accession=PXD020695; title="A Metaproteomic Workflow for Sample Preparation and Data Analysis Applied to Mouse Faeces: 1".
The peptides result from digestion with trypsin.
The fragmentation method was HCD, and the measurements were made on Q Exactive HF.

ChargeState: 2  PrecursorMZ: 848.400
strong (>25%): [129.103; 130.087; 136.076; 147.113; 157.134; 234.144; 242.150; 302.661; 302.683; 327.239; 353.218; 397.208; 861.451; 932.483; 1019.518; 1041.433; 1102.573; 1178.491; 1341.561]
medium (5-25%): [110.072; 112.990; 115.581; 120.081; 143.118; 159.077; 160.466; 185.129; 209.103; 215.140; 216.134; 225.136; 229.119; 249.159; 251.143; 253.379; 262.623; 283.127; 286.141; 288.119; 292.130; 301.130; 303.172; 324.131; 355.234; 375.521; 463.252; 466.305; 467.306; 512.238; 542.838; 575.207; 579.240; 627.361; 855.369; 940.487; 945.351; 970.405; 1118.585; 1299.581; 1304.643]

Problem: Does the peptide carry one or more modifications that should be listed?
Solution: No modifications to list.

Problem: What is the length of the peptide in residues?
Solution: The peptide has 15 residues.

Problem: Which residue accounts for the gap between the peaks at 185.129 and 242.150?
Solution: Observed difference: 57.021. Matching residue: glycine (G). Residue mass: 57.021.

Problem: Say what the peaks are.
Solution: immonium Y = 136.076 | y1+ = 147.113 | b3+ = 242.150 | y2+ = 234.144 | y1-NH3+ = 130.087 | y10+ = 1178.491 | y9+ = 1041.433 | y1-H2O+ = 129.103 | a4+ = 327.239 | a2+ = 157.134 | y11+ = 1341.561 | y3+ = 397.208 | immonium H = 110.072 | b2+ = 185.129 | b12+ = 1299.581 | b4+ = 355.234 | y8+ = 970.405 | y7+ = 855.369 | int(YH) = 301.130 | int(HA) = 209.103 | y4+ = 512.238 | int(HAD) = 324.131 | b9+ = 940.487 | y2-H2O+ = 216.134 | int(ADV) = 286.141 | int(VE) = 229.119

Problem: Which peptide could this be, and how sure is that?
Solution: ALGIYHADVEDDYSK [high, 99%]

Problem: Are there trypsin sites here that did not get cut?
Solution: There are none.

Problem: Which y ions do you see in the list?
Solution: y1, y2, y3, y4, y7, y8, y9, y10 and y11.